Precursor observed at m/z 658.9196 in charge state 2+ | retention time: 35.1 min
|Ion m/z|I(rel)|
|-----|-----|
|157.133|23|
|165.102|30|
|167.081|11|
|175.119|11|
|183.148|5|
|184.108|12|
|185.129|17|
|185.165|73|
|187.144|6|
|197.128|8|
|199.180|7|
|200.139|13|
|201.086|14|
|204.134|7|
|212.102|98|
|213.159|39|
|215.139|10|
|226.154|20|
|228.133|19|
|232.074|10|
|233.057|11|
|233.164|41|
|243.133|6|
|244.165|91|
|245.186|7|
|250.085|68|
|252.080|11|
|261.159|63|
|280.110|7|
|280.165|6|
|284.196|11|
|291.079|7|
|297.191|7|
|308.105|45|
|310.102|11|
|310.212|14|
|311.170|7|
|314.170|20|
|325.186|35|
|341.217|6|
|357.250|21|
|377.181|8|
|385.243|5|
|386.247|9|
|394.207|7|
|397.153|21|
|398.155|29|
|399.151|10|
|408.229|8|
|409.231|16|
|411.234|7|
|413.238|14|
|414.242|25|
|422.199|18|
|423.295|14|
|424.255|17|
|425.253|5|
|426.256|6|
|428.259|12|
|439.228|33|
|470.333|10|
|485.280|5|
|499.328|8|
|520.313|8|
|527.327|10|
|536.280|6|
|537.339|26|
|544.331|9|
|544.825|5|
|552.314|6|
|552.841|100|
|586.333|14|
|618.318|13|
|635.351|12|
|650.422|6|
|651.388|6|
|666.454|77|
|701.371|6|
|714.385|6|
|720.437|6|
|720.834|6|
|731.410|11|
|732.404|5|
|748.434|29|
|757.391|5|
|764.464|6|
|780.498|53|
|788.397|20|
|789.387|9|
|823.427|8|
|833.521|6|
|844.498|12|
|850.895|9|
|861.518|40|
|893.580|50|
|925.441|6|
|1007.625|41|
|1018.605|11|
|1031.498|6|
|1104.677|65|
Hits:
1) VLPNINPVLLPK - very strong, 99%
Modifications: none
Chemical formula: C63H109N15O15
Calculated monoisotopic mass: 1315.8228 Da
Mass error: +1.4 ppm
Bond coverage: 9 of 11
Observed mass: 1315.825 Da
Termini: one end was not made by the enzyme
Order not shown by the fragments: V1-L2, P11-K12
Ions assigned:
- y10++, 552.841
- y2, 244.165
- y6, 666.454
- a2, 185.165
- y10, 1104.677
- y7, 780.498
- y8, 893.580
- y9, 1007.625
- b2, 213.159
- internal LPN, 325.186
- internal PNIN, 439.228
- b7, 748.434
- b5, 537.339
- y3, 357.250
- y2-H2O, 226.154
- b4, 424.255
- internal PVLL, 423.295
- b3, 310.212
- internal PNINPV, 635.351
- b7-NH3, 731.410
- y4, 470.333
- y10-NH3++, 544.331
- b5-NH3, 520.313
- internal NPV, 311.170
- a7, 720.437
- b6, 651.388
- internal PNINP, 536.280

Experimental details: Organism: Nicotiana benthamiana. The sample: material: leaf; treatment: vehicle (DMSO). For digestion, trypsin was used. The peptide ions were fragmented by HCD; the mass spectrometer was Q Exactive.